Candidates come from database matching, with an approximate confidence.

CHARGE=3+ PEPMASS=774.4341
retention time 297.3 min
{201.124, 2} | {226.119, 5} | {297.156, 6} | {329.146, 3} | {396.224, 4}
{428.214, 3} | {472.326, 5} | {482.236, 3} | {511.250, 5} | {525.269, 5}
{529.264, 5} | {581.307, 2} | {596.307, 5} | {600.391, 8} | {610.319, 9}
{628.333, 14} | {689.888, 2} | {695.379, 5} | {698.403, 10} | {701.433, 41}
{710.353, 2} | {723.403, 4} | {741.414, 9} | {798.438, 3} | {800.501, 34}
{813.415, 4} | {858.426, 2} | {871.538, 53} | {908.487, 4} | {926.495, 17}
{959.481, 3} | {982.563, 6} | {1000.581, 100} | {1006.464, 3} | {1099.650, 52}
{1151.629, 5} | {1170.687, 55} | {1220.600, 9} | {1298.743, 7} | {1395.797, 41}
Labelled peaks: 472.326 is y4 | 600.391 is y5 | 701.433 is y6 | 800.501 is y7 | 871.538 is y8 | 1000.581 is y9 | 1099.650 is y10 | 1170.687 is y11 | 1298.743 is y12 | 1395.797 is y13 | 698.403 is y13^2+ | 201.124 is b2 | 529.264 is b5 | 628.333 is b6 | 741.414 is b7 | 798.438 is b8 | 926.495 is b9 | 982.563 is y9-H2O | 689.888 is y13-NH3^2+ | 511.250 is b5-H2O | 610.319 is b6-H2O | 723.403 is b7-H2O | 908.487 is b9-H2O | 226.119 is int. QP | 297.156 is int. PQA | 329.146 is int. AEQ | 396.224 is int. IGQP | 428.214 is int. AEQV | 525.269 is int. PQAVE | 596.307 is int. PQAVEA
Candidate sequences: {"SLAEQVIGQPQAVEAVTQAILR": "99%"}
PTMs: none | Precursor mass error: +2.3 ppm | Intensity explained: 93% | Bonds covered: 15 of 21 | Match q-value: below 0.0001 | Species: Toxoplasma gondii

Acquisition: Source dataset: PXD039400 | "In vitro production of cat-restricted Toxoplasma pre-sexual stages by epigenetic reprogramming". Species in the dataset: Homo sapiens and Toxoplasma gondii RH. Recorded for this sample: strain: RH AP2XII-1 mAID / AP2XI-2 mAID; material: infected human foreskin fibroblast cells; genotype: AP2XII-1 and AP2XI-2 conditional double knockdown (auxin-inducible degron); treatment: indole-3-acetic acid (AP2 depletion); time: 48 h; medium: DMEM with 10% fetal bovine serum. Proteins were subjected to digestion with trypsin. Which instrument? Q Exactive HF.